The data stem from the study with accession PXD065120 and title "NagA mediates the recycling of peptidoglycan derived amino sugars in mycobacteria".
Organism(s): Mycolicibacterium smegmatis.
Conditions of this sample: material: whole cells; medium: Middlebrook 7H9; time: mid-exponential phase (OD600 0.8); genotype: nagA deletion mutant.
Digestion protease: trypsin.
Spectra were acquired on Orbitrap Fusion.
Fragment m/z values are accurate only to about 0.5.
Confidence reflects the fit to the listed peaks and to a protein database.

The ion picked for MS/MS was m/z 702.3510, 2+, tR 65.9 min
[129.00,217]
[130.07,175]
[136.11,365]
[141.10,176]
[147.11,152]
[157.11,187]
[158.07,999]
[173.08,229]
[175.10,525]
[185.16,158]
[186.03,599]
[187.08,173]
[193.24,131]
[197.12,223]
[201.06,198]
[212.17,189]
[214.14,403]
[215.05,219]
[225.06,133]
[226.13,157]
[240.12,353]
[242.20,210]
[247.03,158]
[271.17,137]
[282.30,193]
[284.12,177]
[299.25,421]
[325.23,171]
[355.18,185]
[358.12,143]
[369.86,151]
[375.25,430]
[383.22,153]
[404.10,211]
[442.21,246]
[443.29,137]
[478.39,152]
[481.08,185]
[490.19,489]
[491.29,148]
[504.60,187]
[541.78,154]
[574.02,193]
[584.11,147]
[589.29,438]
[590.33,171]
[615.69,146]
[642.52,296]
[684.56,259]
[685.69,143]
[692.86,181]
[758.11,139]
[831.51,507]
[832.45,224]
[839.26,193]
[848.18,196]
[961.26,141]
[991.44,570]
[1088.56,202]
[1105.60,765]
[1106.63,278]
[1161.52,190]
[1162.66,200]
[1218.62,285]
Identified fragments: 175.10 (y1+) | 375.25 (y3+) | 490.19 (y4+) | 589.29 (y5+) | 831.51 (y7+) | 991.44 (y8+) | 1105.60 (y9+) | 1218.62 (y10+) | 186.03 (b2+) | 299.25 (b3+) | 157.11 (y1-H2O+) | 158.07 (a2+) | 271.17 (a3+ or y2-NH3+) | 491.29 (y4+ 13C) | 590.33 (y5+ 13C) | 832.45 (y7+ 13C) | 1106.63 (y9+ 13C)
Putative peptide: NALNC(cam)ELVDSLR
P(correct): 99%
Monoisotopic mass: 1402.6875 Da; Precursor mass error: -0.0 ppm